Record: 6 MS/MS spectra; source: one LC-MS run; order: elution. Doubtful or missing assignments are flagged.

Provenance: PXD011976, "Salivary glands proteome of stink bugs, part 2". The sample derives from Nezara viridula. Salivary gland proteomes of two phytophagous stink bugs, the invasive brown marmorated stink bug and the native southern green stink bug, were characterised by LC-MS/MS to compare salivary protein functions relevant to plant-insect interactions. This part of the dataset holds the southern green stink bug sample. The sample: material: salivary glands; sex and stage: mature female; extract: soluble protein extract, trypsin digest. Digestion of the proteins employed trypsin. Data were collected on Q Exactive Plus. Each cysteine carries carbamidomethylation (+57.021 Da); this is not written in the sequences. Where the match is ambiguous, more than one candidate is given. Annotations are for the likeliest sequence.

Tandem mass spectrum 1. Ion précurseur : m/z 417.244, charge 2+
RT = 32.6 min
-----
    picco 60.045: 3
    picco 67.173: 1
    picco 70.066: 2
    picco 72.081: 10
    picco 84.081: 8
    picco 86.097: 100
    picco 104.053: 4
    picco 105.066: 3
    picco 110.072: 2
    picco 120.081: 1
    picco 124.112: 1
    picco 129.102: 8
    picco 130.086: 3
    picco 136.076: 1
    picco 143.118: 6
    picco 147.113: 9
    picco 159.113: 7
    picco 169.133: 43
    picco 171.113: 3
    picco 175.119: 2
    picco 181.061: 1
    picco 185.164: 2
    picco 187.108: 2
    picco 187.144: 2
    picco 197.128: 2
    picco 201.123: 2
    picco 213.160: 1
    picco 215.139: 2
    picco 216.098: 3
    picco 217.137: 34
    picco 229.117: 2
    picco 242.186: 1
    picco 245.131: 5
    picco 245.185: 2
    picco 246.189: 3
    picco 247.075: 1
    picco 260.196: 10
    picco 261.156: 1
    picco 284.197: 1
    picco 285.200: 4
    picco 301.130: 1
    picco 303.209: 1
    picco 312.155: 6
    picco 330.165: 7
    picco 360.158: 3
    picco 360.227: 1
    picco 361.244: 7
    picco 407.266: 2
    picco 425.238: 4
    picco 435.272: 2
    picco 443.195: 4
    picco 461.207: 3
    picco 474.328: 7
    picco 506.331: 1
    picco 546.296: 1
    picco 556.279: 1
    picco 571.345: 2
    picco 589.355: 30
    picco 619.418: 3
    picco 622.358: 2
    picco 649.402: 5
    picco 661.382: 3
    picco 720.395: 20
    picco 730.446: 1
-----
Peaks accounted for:
147.113  y1 +K
260.196  y2 +I
361.244  y3 +T
474.328  y4 +I
589.355  y5 +D
245.131  b2 +MI
360.158  b3 +D
129.102  y1-H2O
130.086  y1-NH3
242.186  y2-H2O
571.345  y5-H2O
556.279  b5-H2O
217.137  a2
187.144  int IT-CO
197.128  int IT-H2O
201.123  int ID-CO
215.139  int IT
229.117  int ID
312.155  int DIT-H2O
330.165  int DIT
84.081  immonium K-NH3
86.097  immonium L/I
104.053  immonium M
Match: MIDITIK
Certainty: highly likely, 85%
Calculated mass: 832.4728 Da; Backbone bonds with an ion: 5 of 6; Taxon: Nezara viridula

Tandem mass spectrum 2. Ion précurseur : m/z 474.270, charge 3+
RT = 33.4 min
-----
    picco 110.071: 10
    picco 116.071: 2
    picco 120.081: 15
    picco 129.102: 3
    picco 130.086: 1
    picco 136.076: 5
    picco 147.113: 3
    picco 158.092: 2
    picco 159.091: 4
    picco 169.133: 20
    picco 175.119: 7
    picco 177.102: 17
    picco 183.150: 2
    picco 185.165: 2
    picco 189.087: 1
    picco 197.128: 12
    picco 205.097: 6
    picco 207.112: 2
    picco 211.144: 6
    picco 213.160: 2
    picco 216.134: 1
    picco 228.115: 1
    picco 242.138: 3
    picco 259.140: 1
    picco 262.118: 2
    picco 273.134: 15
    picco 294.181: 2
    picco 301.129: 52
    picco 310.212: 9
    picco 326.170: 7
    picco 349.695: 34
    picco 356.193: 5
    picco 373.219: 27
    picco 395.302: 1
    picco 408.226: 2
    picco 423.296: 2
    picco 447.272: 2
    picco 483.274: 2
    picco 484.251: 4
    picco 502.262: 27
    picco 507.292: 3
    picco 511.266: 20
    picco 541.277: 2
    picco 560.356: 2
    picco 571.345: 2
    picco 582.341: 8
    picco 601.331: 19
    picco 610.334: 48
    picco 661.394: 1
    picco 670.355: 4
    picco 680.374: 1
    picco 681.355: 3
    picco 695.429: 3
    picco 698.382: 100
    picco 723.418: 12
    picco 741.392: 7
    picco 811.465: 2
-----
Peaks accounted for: -
Match: unknown

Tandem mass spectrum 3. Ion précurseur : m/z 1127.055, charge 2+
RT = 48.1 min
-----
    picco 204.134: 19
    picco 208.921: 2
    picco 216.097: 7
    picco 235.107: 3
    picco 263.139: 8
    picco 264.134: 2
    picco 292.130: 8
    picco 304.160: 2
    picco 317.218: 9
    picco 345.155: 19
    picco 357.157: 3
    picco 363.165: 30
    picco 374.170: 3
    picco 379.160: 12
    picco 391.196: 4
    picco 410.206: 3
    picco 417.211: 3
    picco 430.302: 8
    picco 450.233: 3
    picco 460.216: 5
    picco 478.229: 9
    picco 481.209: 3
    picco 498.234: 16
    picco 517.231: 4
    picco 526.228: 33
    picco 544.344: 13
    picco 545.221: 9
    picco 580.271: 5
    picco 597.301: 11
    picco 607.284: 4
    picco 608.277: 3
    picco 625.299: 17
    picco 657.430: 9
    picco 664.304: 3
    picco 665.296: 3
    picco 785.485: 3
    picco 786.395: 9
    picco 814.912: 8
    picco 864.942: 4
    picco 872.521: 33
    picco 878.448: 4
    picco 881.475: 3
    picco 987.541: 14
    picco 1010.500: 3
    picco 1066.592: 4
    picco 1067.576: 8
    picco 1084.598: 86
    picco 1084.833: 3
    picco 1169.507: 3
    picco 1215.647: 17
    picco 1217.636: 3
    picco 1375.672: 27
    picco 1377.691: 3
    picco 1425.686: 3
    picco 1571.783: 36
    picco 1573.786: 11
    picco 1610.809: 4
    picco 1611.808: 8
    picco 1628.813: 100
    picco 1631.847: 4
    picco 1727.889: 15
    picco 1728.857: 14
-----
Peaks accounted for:
1571.783  y14
786.395  y14++
1628.813  y15 +G
814.912  y15++
1727.889  y16 +V
216.097  b2 +QS
363.165  b3 +F
526.228  b4 +Y
625.299  b5 +V
1610.809  y15-H2O
1611.808  y15-NH3
1010.500  y18-H2O++
345.155  b3-H2O
607.284  b5-H2O
608.277  b5-NH3
664.304  b6-H2O
665.296  b6-NH3
498.234  a4
597.301  a5
263.139  int YV
410.206  int FYV
Match: QSFYVGDAAGRPENWKDGKK
Certainty: highly likely, 90%
Calculated mass: 2252.0974 Da; Backbone bonds with an ion: 5 of 19; Taxon: Nezara viridula
Another precursor seems to contribute: FSQYVGPVCMPNSQLNLLGK (2+, m/z 1126.56): y2 204.134, b2 235.107, y3 317.218, y4 430.302, y5 544.344, y6 657.430, y7 785.485, y8 872.521, b10 1169.507

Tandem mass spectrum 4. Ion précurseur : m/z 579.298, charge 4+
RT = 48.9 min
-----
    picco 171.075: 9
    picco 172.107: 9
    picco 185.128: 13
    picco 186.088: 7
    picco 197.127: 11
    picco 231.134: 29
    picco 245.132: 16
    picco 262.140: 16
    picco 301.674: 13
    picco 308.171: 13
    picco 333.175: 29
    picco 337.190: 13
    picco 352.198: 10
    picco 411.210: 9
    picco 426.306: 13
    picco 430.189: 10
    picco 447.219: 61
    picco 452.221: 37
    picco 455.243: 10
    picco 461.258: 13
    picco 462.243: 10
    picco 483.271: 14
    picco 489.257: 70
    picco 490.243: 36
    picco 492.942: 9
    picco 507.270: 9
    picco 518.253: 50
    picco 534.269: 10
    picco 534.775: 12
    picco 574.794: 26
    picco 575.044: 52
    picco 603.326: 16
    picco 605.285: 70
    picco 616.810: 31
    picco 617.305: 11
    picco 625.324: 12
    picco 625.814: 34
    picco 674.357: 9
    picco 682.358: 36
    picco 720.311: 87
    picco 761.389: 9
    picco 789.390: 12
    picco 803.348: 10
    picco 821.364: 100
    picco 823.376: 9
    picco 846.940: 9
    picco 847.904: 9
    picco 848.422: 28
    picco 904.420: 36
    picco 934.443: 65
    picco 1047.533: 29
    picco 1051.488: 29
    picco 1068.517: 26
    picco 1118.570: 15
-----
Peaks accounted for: -
Match: none found

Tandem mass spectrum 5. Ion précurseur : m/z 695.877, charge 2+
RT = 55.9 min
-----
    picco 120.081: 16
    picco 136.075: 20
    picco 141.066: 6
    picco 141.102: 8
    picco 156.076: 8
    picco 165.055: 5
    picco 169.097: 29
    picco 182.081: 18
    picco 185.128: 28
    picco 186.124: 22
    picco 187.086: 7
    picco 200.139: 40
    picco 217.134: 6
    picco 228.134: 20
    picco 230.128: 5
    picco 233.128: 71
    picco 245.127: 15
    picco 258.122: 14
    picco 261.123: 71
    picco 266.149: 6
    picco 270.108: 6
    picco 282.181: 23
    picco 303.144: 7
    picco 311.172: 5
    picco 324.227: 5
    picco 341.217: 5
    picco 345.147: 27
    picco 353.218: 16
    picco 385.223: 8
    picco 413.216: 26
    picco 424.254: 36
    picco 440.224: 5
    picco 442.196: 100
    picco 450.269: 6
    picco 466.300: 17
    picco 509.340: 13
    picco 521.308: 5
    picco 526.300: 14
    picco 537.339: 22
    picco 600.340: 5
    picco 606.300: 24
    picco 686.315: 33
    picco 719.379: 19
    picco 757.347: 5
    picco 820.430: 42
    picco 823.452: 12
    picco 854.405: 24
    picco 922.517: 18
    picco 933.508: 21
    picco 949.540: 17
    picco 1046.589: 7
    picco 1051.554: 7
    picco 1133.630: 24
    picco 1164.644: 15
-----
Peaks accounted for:
606.300  y5
719.379  y6 +L
820.430  y7 +T
933.508  y8 +L
1046.589  y9 +L
1133.630  y10 +S
258.122  b2 +AW
440.224  b4-H2O
230.128  a2
Match: AWSLLTLAMQTR
Certainty: highly likely, 95%
Calculated mass: 1389.7439 Da; Backbone bonds with an ion: 6 of 11; Taxon: Nezara viridula
Another precursor seems to contribute: NILEVVAETYIK (2+, m/z 696.39): b2 228.134, b3 341.217, y7 823.452, y8 922.517, y9 1051.554, y10 1164.644

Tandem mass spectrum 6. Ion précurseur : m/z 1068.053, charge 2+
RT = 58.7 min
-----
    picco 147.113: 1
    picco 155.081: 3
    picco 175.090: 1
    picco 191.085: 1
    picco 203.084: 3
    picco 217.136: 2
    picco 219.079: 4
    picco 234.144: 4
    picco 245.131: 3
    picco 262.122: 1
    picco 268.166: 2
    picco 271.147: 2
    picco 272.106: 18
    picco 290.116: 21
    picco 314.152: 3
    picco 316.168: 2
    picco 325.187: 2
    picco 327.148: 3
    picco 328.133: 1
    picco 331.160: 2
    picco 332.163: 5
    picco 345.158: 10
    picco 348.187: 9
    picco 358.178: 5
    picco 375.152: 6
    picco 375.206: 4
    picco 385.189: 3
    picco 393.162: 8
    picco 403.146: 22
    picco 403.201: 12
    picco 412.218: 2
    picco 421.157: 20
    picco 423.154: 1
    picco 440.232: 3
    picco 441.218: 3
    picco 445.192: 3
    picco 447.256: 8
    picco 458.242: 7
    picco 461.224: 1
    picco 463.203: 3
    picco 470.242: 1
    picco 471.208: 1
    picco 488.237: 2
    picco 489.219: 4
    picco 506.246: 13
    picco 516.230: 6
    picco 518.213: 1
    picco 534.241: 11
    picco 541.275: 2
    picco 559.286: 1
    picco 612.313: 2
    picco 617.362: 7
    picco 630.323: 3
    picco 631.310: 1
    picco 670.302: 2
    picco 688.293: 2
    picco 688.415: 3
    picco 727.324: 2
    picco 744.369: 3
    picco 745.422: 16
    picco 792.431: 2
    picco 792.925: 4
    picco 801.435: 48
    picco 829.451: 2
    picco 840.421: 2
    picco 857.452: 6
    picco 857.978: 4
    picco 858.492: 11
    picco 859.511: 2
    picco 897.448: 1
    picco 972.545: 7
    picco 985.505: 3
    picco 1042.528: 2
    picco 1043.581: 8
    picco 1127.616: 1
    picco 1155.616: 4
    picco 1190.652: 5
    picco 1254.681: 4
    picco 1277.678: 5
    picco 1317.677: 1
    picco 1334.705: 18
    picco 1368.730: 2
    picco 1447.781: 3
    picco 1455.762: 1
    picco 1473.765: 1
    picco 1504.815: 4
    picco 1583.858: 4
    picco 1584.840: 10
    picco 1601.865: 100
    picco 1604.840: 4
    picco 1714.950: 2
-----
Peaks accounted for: -
Match: not identified